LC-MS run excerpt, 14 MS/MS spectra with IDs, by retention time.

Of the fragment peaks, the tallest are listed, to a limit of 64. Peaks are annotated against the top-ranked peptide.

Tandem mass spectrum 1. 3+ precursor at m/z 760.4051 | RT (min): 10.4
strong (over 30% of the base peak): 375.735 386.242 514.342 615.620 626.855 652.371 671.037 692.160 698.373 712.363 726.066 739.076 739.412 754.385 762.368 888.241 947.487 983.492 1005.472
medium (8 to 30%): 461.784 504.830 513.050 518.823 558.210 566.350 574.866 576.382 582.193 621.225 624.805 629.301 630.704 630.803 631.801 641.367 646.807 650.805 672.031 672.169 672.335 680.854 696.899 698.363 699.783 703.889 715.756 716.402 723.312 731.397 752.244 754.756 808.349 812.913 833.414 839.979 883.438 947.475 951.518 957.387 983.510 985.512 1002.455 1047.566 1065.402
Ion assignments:
mz,ion
1002.455,y9
672.335,y12++ +VLE
883.438,y16++
947.487,y17++ +K
698.373,y19+++ +KA
731.397,y20+++ +V
386.242,b4
514.342,b5 +K
574.866,b11++
696.899,b13++ +ED
839.979,b16++ +GTK
566.350,b11-NH3++
716.402,b14-H2O++
739.076,precursor-CH4SO+++
739.412,precursor-CH4SO+++ iso1
First choice: SVKAKTAHIVLEDGTKM(ox)KGYS
Confidence: fairly high, 90%
Could also be: n/a
Theoretical neutral mass: 2278.1991 Da | Intensity explained: 26% | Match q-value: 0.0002 | Source protein: Carbamoyl-phosphate synthase [ammonia], mitochondrial (Cps1, Q8C196) | Observed mass: 2278.193 Da | Order not fixed by the main ion series: K3-A4, T6-I9, V10-L11, G14-K16, M17-S21

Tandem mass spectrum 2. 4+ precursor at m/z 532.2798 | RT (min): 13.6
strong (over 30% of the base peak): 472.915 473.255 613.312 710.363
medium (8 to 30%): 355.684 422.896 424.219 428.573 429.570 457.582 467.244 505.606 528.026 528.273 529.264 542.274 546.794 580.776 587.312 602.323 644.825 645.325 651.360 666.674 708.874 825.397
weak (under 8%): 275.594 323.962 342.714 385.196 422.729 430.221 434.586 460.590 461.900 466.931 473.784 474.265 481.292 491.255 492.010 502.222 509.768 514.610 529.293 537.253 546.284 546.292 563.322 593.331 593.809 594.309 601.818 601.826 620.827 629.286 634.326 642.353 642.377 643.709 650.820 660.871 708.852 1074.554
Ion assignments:
mz,ion
542.274,y4
613.312,y5 +A
710.363,y6 +P
355.684,y6++
825.397,y7 +D
666.674,y17+++
1074.554,b9
601.826,b10++ +K
651.360,b11++ +V
708.874,b12++ +D
472.915,b12+++
467.244,y3-H2O
546.284,y10-H2O++
529.264,b9-NH3++
642.353,b11-H2O++
528.026,precursor-NH3++++
385.196,internal NNR
528.273,precursor-NH3++++ iso1
First choice: KKNNRFNDGKVDPAGRYF
Confidence: fairly high, 90%
Could also be: n/a
Theoretical neutral mass: 2125.0817 Da | Intensity explained: 50% | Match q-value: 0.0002 | Source protein: Regucalcin (Rgn, Q64374) | Observed mass: 2125.090 Da | Order not fixed by the main ion series: K2-G9, G15-F18

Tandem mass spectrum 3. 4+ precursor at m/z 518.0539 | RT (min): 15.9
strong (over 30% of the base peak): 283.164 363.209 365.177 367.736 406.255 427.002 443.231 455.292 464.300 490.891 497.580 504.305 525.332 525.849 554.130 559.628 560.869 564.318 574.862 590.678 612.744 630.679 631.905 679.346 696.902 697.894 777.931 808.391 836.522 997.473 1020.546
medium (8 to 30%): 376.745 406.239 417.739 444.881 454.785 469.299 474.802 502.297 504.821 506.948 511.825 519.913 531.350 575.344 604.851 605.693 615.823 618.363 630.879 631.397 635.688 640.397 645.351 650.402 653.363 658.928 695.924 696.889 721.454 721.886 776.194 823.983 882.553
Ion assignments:
mz,ion
406.255,y3 +KMK
564.318,y5 +GT
679.346,y6 +D
808.391,y7 +E
1020.546,y9 +VL
721.886,y13++
590.678,y16+++ +KAK
525.332,b10++
574.862,b11++ +V
631.397,b12++ +L
695.924,b13++ +E
First choice: LSVKAKTAHIVLEDGTKMK
Confidence: fairly high, 90%
Could also be: n/a
Theoretical neutral mass: 2068.1714 Da | Intensity explained: 27% | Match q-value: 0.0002 | Source protein: Carbamoyl-phosphate synthase [ammonia], mitochondrial (Cps1, Q8C196) | Observed mass: 2068.186 Da | Order not fixed by the main ion series: L1-V3, K4-K6, T7-I10, G15-T16, K17-K19

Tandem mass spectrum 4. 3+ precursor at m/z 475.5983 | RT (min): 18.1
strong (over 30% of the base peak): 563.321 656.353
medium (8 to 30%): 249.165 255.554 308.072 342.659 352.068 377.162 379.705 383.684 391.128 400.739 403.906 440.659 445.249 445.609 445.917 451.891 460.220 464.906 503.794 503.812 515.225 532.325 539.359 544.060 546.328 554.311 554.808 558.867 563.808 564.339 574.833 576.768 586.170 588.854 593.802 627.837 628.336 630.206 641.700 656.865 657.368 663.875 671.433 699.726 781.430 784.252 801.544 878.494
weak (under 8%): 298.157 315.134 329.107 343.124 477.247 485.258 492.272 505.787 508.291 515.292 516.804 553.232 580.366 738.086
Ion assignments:
mz,ion
671.433,y6
400.739,y7++ +E
563.321,y10++ +PID
627.837,y11++ +E
656.353,y12++ +G
505.787,y9-H2O++
554.311,y10-H2O++
554.808,y10-NH3++
628.336,y11++ iso1
First choice: IGEPIDERGPIKT
Confidence: fairly high, 90%
Could also be: n/a
Theoretical neutral mass: 1423.7671 Da | Intensity explained: 30% | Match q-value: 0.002 | Source protein: ATP synthase F(1) complex catalytic subunit beta, mitochondrial (Atp5f1b, P56480) | Observed mass: 1423.773 Da | Order not fixed by the main ion series: P4-D6, R8-T13

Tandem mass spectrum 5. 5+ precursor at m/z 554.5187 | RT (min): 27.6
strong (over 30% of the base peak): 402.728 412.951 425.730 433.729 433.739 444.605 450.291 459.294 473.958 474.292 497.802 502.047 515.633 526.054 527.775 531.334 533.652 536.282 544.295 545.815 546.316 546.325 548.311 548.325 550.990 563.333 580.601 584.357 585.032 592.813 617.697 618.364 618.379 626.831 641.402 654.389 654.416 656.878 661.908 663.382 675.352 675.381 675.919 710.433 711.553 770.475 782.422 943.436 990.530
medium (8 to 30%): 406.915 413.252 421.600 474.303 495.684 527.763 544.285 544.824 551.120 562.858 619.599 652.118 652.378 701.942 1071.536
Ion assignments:
mz,ion
782.422,y6
990.530,y8 +AH
626.831,y10++ +YV
675.352,y11++ +P
433.729,b7++
618.364,b10++ +LKK
710.433,b12++ +IA
473.958,b12+++
545.815,b9-NH3++
551.120,precursor-NH3^5
546.316,b9-NH3++ iso1
First choice: TRVRTHDLKKIAPYVAHNFNKLF
Confidence: fairly high, 90%
Could also be: n/a
Theoretical neutral mass: 2767.5398 Da | Intensity explained: 20% | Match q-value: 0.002 | Observed mass: 2767.557 Da | Order not fixed by the main ion series: T1-D7, L8-K10, I11-A12, Y14-V15, A16-H17, N18-F23

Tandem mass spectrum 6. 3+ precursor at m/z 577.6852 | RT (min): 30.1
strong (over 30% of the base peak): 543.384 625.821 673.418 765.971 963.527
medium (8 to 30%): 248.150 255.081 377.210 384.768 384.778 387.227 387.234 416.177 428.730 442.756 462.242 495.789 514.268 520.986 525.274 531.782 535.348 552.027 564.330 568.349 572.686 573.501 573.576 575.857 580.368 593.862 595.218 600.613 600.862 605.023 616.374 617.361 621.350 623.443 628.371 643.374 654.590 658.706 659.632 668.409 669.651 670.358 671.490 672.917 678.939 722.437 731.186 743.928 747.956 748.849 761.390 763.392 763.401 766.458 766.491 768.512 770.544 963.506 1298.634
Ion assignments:
mz,ion
543.384,y5
671.490,y6 +K
384.768,y7++ +P
616.374,y11++
672.917,y12++ +L
722.437,y13++ +V
765.971,y14++ +S
387.227,b4
963.506,b9
387.234,b7-H2O++
621.350,b12-H2O++
First choice: SLSVLYKGDPKAVLLK
Confidence: fairly high, 90%
Could also be: n/a
Theoretical neutral mass: 1730.0342 Da | Intensity explained: 24% | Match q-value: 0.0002 | Source protein: Synaptobrevin homolog YKT6 (Ykt6, Q9CQW1) | Observed mass: 1730.034 Da | Order not fixed by the main ion series: S1-L2, Y6-D9, A12-K16

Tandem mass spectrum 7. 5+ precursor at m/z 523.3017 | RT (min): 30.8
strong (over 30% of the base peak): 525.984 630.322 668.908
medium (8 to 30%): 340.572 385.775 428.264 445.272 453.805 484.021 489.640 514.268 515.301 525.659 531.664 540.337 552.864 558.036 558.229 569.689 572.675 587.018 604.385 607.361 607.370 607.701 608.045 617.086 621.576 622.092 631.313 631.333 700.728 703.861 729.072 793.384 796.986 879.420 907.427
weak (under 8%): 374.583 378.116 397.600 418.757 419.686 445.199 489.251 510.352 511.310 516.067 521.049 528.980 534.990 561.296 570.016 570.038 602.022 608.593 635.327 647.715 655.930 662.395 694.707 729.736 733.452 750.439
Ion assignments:
mz,ion
453.805,y7++
510.352,y8++ +L
340.572,y8+++
604.385,y10++ +ST
668.908,y11++ +E
796.986,y13++ +QK
531.664,y13+++
607.370,y15+++ +NI
729.072,y18+++ +SDY
428.264,b4
515.301,b5 +S
630.322,b6 +D
793.384,b7 +Y
907.427,b8 +N
607.701,y15+++ iso1
First choice: GRTLSDYNIQKESTLHLVLRLR
Confidence: fairly high, 90%
Could also be: n/a
Theoretical neutral mass: 2611.4558 Da | Intensity explained: 41% | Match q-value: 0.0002 | Observed mass: 2611.472 Da | Order not fixed by the main ion series: G1-L4, Q10-K11, S13-T14, H16-R22

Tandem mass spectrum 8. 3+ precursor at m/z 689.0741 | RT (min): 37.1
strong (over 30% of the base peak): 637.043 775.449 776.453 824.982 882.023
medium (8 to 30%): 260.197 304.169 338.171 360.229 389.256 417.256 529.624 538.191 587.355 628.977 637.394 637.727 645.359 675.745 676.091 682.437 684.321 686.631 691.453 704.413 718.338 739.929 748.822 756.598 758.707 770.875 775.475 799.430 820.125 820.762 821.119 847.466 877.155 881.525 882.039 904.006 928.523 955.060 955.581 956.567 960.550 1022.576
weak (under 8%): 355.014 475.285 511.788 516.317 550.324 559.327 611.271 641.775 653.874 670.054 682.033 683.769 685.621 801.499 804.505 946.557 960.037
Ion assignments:
mz,ion
260.197,y2 +LK
1022.576,y10
511.788,y10++
704.413,y13++ +KRT
739.929,y14++ +A
775.449,y15++ +A
824.982,y16++ +V
881.525,y17++ +I
955.060,y18++ +F
637.043,y18+++
304.169,b3 +GVF
417.256,b4 +I
516.317,b5 +V
587.355,b6 +A
960.037,b19++
946.557,y18-NH3++
389.256,a4
360.229,internal VFI
882.023,y17++ iso1
First choice: GVFIVAAKRTPFGAYGGLLK
Confidence: fairly high, 90%
Could also be: n/a
Theoretical neutral mass: 2064.1884 Da | Intensity explained: 48% | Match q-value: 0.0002 | Source protein: 3-ketoacyl-CoA thiolase, mitochondrial (Acaa2, Q8BWT1) | Observed mass: 2064.200 Da | Order not fixed by the main ion series: G1-V2, K8-T10, P11-L18

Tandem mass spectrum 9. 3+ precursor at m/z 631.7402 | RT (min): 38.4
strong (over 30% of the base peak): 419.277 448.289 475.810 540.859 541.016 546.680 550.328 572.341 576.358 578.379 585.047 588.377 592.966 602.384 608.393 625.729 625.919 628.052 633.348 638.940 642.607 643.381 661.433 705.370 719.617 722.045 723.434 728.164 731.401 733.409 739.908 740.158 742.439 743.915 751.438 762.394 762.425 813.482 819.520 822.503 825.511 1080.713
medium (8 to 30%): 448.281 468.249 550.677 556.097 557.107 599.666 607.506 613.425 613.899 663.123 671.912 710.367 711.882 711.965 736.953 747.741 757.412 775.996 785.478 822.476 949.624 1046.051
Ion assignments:
mz,ion
1080.713,y9
540.859,y9++
625.919,y11++ +VA
661.433,y12++ +A
711.965,y13++ +T
775.996,y14++ +K
819.520,y15++ +S
546.680,y15+++
572.341,b6
643.381,b7 +A
742.439,b8 +V
813.482,b9 +A
625.729,precursor-H2O+++
First choice: AAISKTAVAPIERVKLLL
Confidence: fairly high, 90%
Could also be: n/a
Theoretical neutral mass: 1892.1823 Da | Intensity explained: 27% | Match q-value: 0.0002 | Source protein: ADP/ATP translocase 2 (Slc25a5, P51881) | Observed mass: 1892.199 Da | Order not fixed by the main ion series: A1-I3, P10-L18

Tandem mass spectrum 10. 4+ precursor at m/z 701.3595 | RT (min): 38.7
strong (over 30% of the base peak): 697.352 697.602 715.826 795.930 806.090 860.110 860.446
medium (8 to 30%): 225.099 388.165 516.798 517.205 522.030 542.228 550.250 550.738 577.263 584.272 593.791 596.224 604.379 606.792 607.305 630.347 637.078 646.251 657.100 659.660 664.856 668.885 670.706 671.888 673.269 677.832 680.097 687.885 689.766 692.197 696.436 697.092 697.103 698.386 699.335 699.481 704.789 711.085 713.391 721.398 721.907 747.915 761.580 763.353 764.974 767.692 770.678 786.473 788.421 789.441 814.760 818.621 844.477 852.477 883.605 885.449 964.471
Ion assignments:
mz,ion
789.441,y6
630.347,y10++
795.930,y13++ +PFS
852.477,y14++ +L
860.110,y22+++
225.099,b2 +SH
388.165,b3 +Y
517.205,b4 +E
646.251,b5 +E
550.250,b10++
606.792,b11++ +L
664.856,y11-H2O++
763.353,b14-H2O++
697.103,precursor-NH3++++
697.352,precursor-NH3++++ iso1
697.602,precursor-NH3++++ iso2
860.446,y22+++ iso1
First choice: SHYEEGPGKNLPFSVENKWRLLAM
Confidence: fairly high, 90%
Could also be: n/a
Theoretical neutral mass: 2801.3959 Da | Intensity explained: 38% | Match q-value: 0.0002 | Source protein: Cytochrome c oxidase subunit 7C, mitochondrial (Cox7c, P17665) | Observed mass: 2801.409 Da | Order not fixed by the main ion series: S1-H2, G6-N10, P12-S14, V15-K18, W19-M24

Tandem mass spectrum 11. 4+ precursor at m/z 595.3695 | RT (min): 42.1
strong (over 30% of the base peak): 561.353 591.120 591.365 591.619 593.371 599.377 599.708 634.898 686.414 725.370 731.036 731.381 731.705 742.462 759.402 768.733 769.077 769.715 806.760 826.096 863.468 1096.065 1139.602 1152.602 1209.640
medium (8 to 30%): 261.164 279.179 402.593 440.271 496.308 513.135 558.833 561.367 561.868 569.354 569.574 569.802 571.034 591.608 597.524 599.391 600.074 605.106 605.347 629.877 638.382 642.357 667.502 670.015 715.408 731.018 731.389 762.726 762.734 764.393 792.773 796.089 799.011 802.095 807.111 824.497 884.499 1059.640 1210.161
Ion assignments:
mz,ion
642.357,y5
884.499,y7 +NK
742.462,y12++
799.011,y13++ +L
569.354,b5
561.367,b10++
634.898,b11++ +F
496.308,b9-NH3++
591.120,precursor-NH3++++
561.868,b10++ iso1
First choice: RAKVNVNLLIFLLNKKFYGK
Confidence: fairly high, 90%
Could also be: n/a
Theoretical neutral mass: 2377.4362 Da | Intensity explained: 13% | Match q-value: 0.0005 | Source protein: Ras GTPase-activating-like protein IQGAP1 (Iqgap1, Q9JKF1) | Observed mass: 2377.449 Da | Order not fixed by the main ion series: R1-N5, V6-N7, N14-K15, K16-K20

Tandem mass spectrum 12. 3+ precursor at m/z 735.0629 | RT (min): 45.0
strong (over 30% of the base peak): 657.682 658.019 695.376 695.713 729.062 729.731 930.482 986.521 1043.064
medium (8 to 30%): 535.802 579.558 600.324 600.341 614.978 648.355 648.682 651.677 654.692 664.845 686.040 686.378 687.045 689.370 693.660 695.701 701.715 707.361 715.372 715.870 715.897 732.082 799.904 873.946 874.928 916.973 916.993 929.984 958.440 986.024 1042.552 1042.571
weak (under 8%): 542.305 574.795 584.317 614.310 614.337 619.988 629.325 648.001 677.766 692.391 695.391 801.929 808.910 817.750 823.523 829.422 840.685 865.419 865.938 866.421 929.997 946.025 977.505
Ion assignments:
mz,ion
916.973,y15++
600.324,b10++
664.845,b11++ +E
715.372,b12++ +T
865.419,b14++ +WN
986.024,b16++ +KL
1042.571,b17++ +L
986.521,y8-H2O
799.904,b13-NH3++
977.505,b16-NH3++
729.062,precursor-H2O+++
1043.064,b17++ iso1
First choice: (ac)-SLKPRVVDFDETWNKLLT
Confidence: fairly high, 90%
Could also be: n/a
Theoretical neutral mass: 2202.1685 Da | Intensity explained: 23% | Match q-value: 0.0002 | Source protein: Cullin-2 (Cul2, Q9D4H8) | Observed mass: 2202.167 Da | Order not fixed by the main ion series: S1-K3, P4-D10, W13-N14, K15-L16

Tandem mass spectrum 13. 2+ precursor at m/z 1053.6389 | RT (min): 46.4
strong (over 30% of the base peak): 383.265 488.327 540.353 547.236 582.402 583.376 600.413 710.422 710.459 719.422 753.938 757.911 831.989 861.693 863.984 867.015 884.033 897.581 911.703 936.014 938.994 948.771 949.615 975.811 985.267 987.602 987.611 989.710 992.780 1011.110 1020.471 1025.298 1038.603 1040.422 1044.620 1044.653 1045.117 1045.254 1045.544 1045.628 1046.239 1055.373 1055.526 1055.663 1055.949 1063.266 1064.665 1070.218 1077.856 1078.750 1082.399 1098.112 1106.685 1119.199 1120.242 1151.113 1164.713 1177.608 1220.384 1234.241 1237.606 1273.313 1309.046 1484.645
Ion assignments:
mz,ion
600.413,y5
897.581,y8 +PLS
582.402,b6
710.459,b8 +GA
710.422,b16++
753.938,b17++ +S
867.015,b19++ +LL
987.611,b21++ +LK
1045.117,precursor-NH3++
First choice: AKVAVLGASGGIGQPLSLLLKN
Confidence: fairly high, 90%
Could also be: n/a
Theoretical neutral mass: 2105.2572 Da | Intensity explained: 14% | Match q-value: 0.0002 | Source protein: Malate dehydrogenase, mitochondrial (Mdh2, P08249) | Observed mass: 2105.263 Da | Order not fixed by the main ion series: A1-L6, G7-A8, S9-Q14, P15-L16, L20-K21

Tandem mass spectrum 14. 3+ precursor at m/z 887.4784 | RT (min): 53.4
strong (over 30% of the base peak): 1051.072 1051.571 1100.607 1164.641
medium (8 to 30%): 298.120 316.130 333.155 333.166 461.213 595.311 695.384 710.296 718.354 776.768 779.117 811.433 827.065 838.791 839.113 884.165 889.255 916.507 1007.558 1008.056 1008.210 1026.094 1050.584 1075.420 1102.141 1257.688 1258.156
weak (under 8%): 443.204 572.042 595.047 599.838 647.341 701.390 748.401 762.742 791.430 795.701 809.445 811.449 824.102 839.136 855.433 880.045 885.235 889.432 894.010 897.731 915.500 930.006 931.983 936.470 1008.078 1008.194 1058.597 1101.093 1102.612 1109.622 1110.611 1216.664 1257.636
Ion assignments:
mz,ion
333.155,y2 +WQ
461.213,y3 +Q
718.354,y6 +ASV
1216.664,y21++
791.430,b14++
915.500,b16++ +TF
1007.558,b18++ +LA
1051.072,b19++ +S
1100.607,b20++ +V
1164.641,b21++ +Q
1257.688,b22++ +W
316.130,y2-NH3
443.204,y3-H2O
595.311,b6-H2O
809.445,b8-H2O
1008.056,b18++ iso1
1051.571,b19++ iso1
First choice: LDPTSVTLKPMEIRTFLASVQWQ
Confidence: fairly high, 90%
Could also be: n/a
Theoretical neutral mass: 2659.4044 Da | Intensity explained: 49% | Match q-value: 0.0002 | Source protein: Lysosomal alpha-mannosidase (Man2b1, O09159) | Observed mass: 2659.413 Da | Order not fixed by the main ion series: L1-D2, P3-R14, T15-F16

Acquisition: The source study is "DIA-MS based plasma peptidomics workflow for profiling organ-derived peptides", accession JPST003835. The biological source of the sample is Mus musculus. Sample details: material: liver; extract: endogenous peptide extract. Take into account that no protease digestion was applied to these peptides. The spectra were recorded on timsTOF HT.